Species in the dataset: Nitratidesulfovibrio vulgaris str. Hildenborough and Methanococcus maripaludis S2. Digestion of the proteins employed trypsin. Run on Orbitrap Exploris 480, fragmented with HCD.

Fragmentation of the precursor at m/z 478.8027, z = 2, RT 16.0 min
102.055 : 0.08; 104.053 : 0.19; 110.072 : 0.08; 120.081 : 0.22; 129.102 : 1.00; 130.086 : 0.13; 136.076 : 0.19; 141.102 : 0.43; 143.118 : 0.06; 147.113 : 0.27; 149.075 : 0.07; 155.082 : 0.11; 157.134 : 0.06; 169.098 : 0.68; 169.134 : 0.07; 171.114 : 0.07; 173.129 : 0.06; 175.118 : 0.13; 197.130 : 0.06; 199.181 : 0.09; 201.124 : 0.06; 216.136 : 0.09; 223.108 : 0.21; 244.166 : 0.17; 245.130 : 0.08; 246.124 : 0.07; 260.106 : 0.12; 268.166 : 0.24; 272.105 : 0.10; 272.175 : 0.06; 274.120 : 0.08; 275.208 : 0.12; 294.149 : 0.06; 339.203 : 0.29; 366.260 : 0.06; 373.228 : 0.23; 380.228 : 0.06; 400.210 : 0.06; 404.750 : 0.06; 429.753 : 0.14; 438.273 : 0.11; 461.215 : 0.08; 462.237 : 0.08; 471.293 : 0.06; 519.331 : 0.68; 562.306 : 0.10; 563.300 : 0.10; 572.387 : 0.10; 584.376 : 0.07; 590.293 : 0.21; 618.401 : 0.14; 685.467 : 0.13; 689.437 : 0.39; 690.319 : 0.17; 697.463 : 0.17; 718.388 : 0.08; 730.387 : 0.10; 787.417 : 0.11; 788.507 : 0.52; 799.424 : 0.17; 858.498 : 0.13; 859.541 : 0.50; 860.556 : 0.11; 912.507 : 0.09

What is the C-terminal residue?
The residue is lysine (K).

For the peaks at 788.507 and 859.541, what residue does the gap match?
Taking the difference yields 71.034, in agreement with alanine (A), residue mass 71.037.

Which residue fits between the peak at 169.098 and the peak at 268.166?
The step is 99.068; valine (V) has residue mass 99.068 and matches it.

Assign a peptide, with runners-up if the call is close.
PAVAVPFKK - very strong, 99%

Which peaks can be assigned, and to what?
m/z 147.113: y1+
m/z 275.208: y2+
m/z 519.331: y4+
m/z 618.401: y5+
m/z 689.437: y6+
m/z 788.507: y7+
m/z 859.541: y8+
m/z 169.098: b2+
m/z 268.166: b3+
m/z 339.203: b4+
m/z 438.273: b5+
m/z 129.102: y1-H2O+
m/z 130.086: y1-NH3+
m/z 141.102: a2+
m/z 143.118: internal AV-CO
m/z 169.134: internal VP-CO
m/z 171.114: internal AV
m/z 197.130: internal VP
m/z 245.130: internal PF
m/z 373.228: internal PFK
m/z 120.081: imm(F)

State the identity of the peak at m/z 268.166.
The signal at m/z 268.166 corresponds to b3+, namely the first 3 residues (PAV), charge 1+.

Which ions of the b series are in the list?
b2, b3, b4 and b5.